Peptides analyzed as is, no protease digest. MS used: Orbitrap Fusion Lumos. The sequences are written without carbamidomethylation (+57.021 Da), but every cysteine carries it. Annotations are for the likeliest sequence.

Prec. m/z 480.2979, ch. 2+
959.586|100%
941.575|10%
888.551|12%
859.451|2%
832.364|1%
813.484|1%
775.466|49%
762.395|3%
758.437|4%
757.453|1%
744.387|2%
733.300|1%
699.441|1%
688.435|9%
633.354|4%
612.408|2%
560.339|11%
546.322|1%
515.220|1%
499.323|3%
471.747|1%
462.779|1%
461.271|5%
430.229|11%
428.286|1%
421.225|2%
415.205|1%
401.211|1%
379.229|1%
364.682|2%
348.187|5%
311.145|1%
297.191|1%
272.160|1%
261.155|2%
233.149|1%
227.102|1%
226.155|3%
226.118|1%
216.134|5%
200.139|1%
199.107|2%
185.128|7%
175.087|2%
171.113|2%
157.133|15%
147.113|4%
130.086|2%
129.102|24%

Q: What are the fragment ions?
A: y(1)+ +K 147.113, y(2)+ +N 261.155, y(3)+ +S 348.187, y(4)+ +I 461.271, y(5)+ +V 560.339, y(6)+ +K 688.435, y(7)+ +S 775.466, y(8)+ +L 888.551, b(2)+ +AL 185.128, b(3)+ +S 272.160, b(5)+ +KV 499.323, b(6)+ +I 612.408, b(7)+ +S 699.441, b(8)+ +N 813.484, y(1)-H2O+ 129.102, y(1)-NH3+ 130.086, y(7)-H2O+ 757.453, y(7)-NH3+ 758.437, y(7)-H2O++ 379.229, a(2)+ 157.133, p+ 959.586, SK internal 216.134, LSKV internal 428.286

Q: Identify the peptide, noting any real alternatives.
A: ALSKVISNK (prob. 99%)

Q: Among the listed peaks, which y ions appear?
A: y1, y2, y3, y4, y5, y6, y7 and y8.

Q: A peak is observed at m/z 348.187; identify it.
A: m/z 348.187 is y(3)+: the last 3 residues (SNK), charge 1+.

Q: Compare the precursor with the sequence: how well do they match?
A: The calculated m/z comes out at 480.2978, for an error of +0.1 ppm.

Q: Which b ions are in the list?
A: b2, b3, b5, b6, b7 and b8.